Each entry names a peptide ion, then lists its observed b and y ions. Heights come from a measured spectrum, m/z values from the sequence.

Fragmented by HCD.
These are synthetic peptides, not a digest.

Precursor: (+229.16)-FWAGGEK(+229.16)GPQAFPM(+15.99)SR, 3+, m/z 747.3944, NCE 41
175.119 <0.590> [y1]
262.151 <0.340> [y2]
377.239 <1.000> [b1]
506.239 <0.050> [y4]
563.318 <0.480> [b2]
617.853 <0.290> [b7²⁺]
634.355 <0.300> [b3]
646.364 <0.400> [b8²⁺]
653.308 <0.010> [y5]
682.371 <0.020> [y10²⁺]
691.377 <0.160> [b4]
694.890 <0.050> [b9²⁺]
724.345 <0.020> [y6]
748.398 <0.150> [b5]
758.919 <0.590> [b10²⁺]
794.438 <0.370> [b11²⁺]
839.433 <0.010> [y14²⁺]
867.972 <0.130> [b12²⁺]
877.441 <0.250> [b6]
932.472 <0.010> [y15²⁺]
1006.477 <0.020> [y9]
1549.799 <0.040> [y12]
1863.937 <0.060> [y15]

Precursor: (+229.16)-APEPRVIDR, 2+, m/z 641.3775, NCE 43
175.119 <1.000> [y1]
301.207 <0.530> [b1]
378.230 <0.110> [y6²⁺]
390.732 <0.080> [b5²⁺]
398.260 <0.040> [b2]
403.230 <0.030> [y3]
491.277 <0.060> [y8²⁺]
496.808 <0.050> [b7²⁺]
502.298 <0.040> [y4]
527.303 <0.520> [b3]
554.322 <0.210> [b8²⁺]
624.355 <0.100> [b4]
780.457 <0.040> [b5]
1107.636 <0.150> [b8]

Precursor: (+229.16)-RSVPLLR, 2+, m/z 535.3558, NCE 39
175.119 <1.000> [y1]
288.203 <0.070> [y2]
335.216 <0.120> [b4²⁺]
386.271 <0.080> [b1]
391.758 <0.140> [b5²⁺]
448.300 <0.050> [b6²⁺]
473.303 <0.050> [b2]
498.340 <0.100> [y4]
572.372 <0.050> [b3]
597.408 <0.050> [y5]
684.440 <0.180> [y6]
782.509 <0.170> [b5]

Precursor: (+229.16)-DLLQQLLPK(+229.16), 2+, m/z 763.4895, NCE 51
345.197 <1.000> [b1]
376.276 <0.160> [y1]
458.281 <0.470> [b2]
473.328 <0.320> [y2]
571.365 <0.310> [b3]
586.413 <0.020> [y3]
699.424 <0.220> [b4]
827.482 <0.090> [b5]

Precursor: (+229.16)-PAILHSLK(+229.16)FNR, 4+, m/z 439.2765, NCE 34
175.119 <0.060> [y1]
377.559 <0.270> [y7³⁺]
381.247 <0.050> [b5²⁺]
397.248 <0.070> [y4²⁺]
398.260 <0.460> [b2]
415.254 <0.020> [y8³⁺]
424.763 <0.040> [b6²⁺]
436.230 <0.020> [y3]
440.292 <0.040> [b8³⁺]
453.790 <0.170> [y5²⁺]
497.306 <1.000> [y6²⁺]
511.344 <0.600> [b3]
527.329 <0.030> [b10³⁺]
565.835 <0.640> [y7²⁺]
622.377 <0.130> [y8²⁺]
624.428 <0.320> [b4]
678.919 <0.010> [y9²⁺]
714.438 <0.020> [y10²⁺]

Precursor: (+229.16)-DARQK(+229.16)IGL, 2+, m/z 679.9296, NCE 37
345.197 <0.060> [b1]
472.316 <0.010> [y6²⁺]
507.835 <1.000> [y7²⁺]
529.330 <0.050> [b5²⁺]
585.872 <0.050> [b6²⁺]
614.382 <0.050> [b7²⁺]
700.394 <0.010> [b4]
787.524 <0.030> [y5]
1014.662 <0.050> [y7]

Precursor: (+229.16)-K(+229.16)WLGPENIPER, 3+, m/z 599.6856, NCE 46
175.119 <1.000> [y1]
294.218 <0.460> [b1²⁺]
304.162 <0.030> [y2]
387.257 <0.430> [b2²⁺]
401.214 <0.460> [y3]
443.799 <0.240> [b3²⁺]
472.310 <0.490> [b4²⁺]
514.298 <0.130> [y4]
520.836 <0.040> [b5²⁺]
585.358 <0.330> [b6²⁺]
587.428 <0.290> [b1]
628.341 <0.300> [y5]
642.379 <0.340> [b7²⁺]
757.384 <0.090> [y6]
773.507 <0.120> [b2]
854.437 <0.170> [y7]
886.591 <0.070> [b3]
911.458 <0.360> [y8]
943.613 <0.060> [b4]
1024.542 <0.160> [y9]
1210.621 <0.130> [y10]

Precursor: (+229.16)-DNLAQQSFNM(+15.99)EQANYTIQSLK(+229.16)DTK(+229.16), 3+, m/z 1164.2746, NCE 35
345.197 <0.320> [b1]
376.276 <0.340> [y1]
459.240 <0.380> [b2]
475.308 <0.070> [y4²⁺]
477.323 <1.000> [y2]
531.850 <0.100> [y5²⁺]
572.324 <0.530> [b3]
575.366 <0.190> [y6²⁺]
592.350 <0.290> [y3]
639.395 <0.230> [y7²⁺]
643.361 <0.870> [b4]
695.937 <0.240> [y8²⁺]
746.461 <0.190> [y9²⁺]
771.420 <0.760> [b5]
827.993 <0.170> [y10²⁺]
885.014 <0.200> [y11²⁺]
899.478 <0.730> [b6]
920.533 <0.180> [y12²⁺]
949.608 <0.330> [y4]
984.562 <0.130> [y13²⁺]
986.510 <0.430> [b7]
1049.083 <0.120> [y14²⁺]
1062.692 <0.230> [y5]
1122.601 <0.070> [y15²⁺]
1133.579 <0.350> [b8]
1149.724 <0.560> [y6]
1247.622 <0.350> [b9]
1277.783 <0.500> [y7]
1296.673 <0.050> [y18²⁺]
1390.867 <0.320> [y8]
1394.657 <0.090> [b10]
1491.915 <0.350> [y9]
1507.750 <0.060> [b22²⁺]
1523.700 <0.090> [b11]
1654.978 <0.130> [y10]
1769.021 <0.140> [y11]
1840.058 <0.110> [y12]

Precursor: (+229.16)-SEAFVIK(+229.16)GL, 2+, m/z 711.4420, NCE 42
317.202 <0.360> [b1]
446.245 <0.660> [b2]
517.282 <0.670> [b3]
546.381 <0.540> [y3]
617.384 <0.150> [b7²⁺]
645.895 <0.050> [b8²⁺]
659.465 <0.300> [y4]
664.350 <1.000> [b4]
758.534 <0.140> [y5]
763.419 <0.680> [b5]
876.503 <0.240> [b6]
905.602 <0.070> [y6]
976.639 <0.060> [y7]
1105.682 <0.030> [y8]

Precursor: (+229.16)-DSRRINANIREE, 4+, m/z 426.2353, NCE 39
148.060 <0.050> [y1]
248.815 <0.020> [b4³⁺]
294.669 <0.020> [b3²⁺]
324.524 <0.010> [b6³⁺]
345.197 <1.000> [b1]
372.719 <0.020> [b4²⁺]
386.218 <0.080> [b8³⁺]
423.912 <0.020> [b9³⁺]
424.237 <0.010> [y10³⁺]
429.261 <0.010> [b5²⁺]
433.204 <0.110> [y3]
453.248 <0.500> [y11³⁺]
486.283 <0.010> [b6²⁺]
521.801 <0.030> [b7²⁺]
546.288 <0.120> [y4]
557.802 <0.020> [y9²⁺]
578.823 <0.070> [b8²⁺]
588.330 <0.010> [b3]
635.365 <0.010> [b9²⁺]
635.852 <0.010> [y10²⁺]
660.331 <0.070> [y5]
731.368 <0.040> [y6]
845.411 <0.020> [y7]
958.495 <0.010> [y8]

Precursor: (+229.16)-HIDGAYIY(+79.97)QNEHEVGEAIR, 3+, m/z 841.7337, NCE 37
175.119 <0.480> [y1]
288.203 <0.090> [y2]
298.174 <0.030> [b3²⁺]
326.684 <0.280> [b4²⁺]
359.240 <0.350> [y3]
362.203 <0.420> [b5²⁺]
367.229 <0.560> [b1]
443.735 <0.310> [b6²⁺]
455.741 <0.190> [y8²⁺]
480.313 <0.280> [b2]
488.283 <0.080> [y4]
500.277 <0.040> [b7²⁺]
545.304 <0.590> [y5]
595.340 <0.610> [b3]
621.792 <0.070> [b8²⁺]
644.373 <0.650> [y6]
652.362 <0.200> [b4]
685.821 <0.030> [b9²⁺]
723.399 <1.000> [b5]
762.828 <0.060> [y12²⁺]
773.415 <0.670> [y7]
875.893 <0.050> [b12²⁺]
886.462 <0.840> [b6]
910.474 <0.450> [y8]
940.414 <0.050> [b13²⁺]
999.546 <0.300> [b7]
1039.517 <0.170> [y9]
1153.560 <0.220> [y10]
1242.576 <0.080> [b8]
1281.618 <0.060> [y11]
1370.634 <0.040> [b9]
1524.648 <0.050> [y12]

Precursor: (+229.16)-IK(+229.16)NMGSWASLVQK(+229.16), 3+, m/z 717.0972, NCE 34
252.671 <0.030> [y2²⁺]
302.205 <0.060> [y3²⁺]
343.254 <0.090> [b1]
350.760 <0.070> [b2²⁺]
376.276 <0.520> [y1]
402.263 <0.010> [y5²⁺]
407.781 <0.130> [b3²⁺]
473.301 <0.190> [b4²⁺]
501.812 <0.210> [b5²⁺]
504.334 <0.980> [y2]
530.821 <0.030> [y7²⁺]
545.328 <0.590> [b6²⁺]
603.403 <0.750> [y3]
638.368 <0.710> [b7²⁺]
673.886 <1.000> [b8²⁺]
700.512 <0.030> [b2]
716.487 <0.480> [y4]
773.944 <0.440> [b10²⁺]
803.519 <0.470> [y5]
814.555 <0.020> [b3]
823.479 <0.280> [b11²⁺]
874.556 <0.210> [y6]
887.508 <0.070> [b12²⁺]
904.019 <0.070> [y12²⁺]
945.596 <0.010> [b4]
1002.617 <0.020> [b5]
1060.635 <0.050> [y7]
1089.649 <0.060> [b6]
1147.667 <0.020> [y8]
1204.689 <0.040> [y9]
1275.728 <0.020> [b7]
1346.766 <0.020> [b8]
1433.797 <0.020> [b9]